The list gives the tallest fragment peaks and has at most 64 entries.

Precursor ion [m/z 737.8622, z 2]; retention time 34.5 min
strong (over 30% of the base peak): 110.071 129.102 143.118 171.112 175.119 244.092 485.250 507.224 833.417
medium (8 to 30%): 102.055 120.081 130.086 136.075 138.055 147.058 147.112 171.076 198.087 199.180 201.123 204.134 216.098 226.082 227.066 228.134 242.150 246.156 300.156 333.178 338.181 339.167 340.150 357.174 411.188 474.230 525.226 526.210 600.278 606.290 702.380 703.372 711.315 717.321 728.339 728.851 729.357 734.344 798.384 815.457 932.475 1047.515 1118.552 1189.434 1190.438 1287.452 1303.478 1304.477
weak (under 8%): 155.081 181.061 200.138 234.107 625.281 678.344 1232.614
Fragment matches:
  147.112 y1
  204.134 y2
  333.178 y3
  507.224 y4
  606.290 y5
  734.344 y6
  833.417 y7
  932.475 y8
  1047.515 y9
  1118.552 y10
  244.092 b2
  357.174 b3
  129.102 y1-H2O
  130.086 y1-NH3
  717.321 y6-NH3
  226.082 b2-H2O
  227.066 b2-NH3
  339.167 b3-H2O
  340.150 b3-NH3
  411.188 b4-NH3
  525.226 b5-H2O
  526.210 b5-NH3
  625.281 b6-NH3
  216.098 a2
  728.851 prec-H2O++
  729.357 prec-NH3++
  300.156 internal-DLA
  102.055 immonium E
First choice: QDLADVVQVC(pam)EGK [99%]
PTMs: propionamide on C10
Molecular formula: C61H103N17O23S
Calculated mass: 1473.7133 Da
Share of listed intensity explained: 42%
Protein match: Cytoplasmic dynein 1 heavy chain 1 (DYNC1H1, Q14204)
Protein positions: 4429-4441
Order not fixed by the main ion series: Q1-D2

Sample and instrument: Organism: Homo sapiens. Sample conditions: material: brain tissue, Brodmann area 39; extract: sarkosyl-insoluble fraction; clinical group: progressive supranuclear palsy. Proteolytic enzyme: trypsin. Fragmentation: HCD; instrument: Q Exactive HF.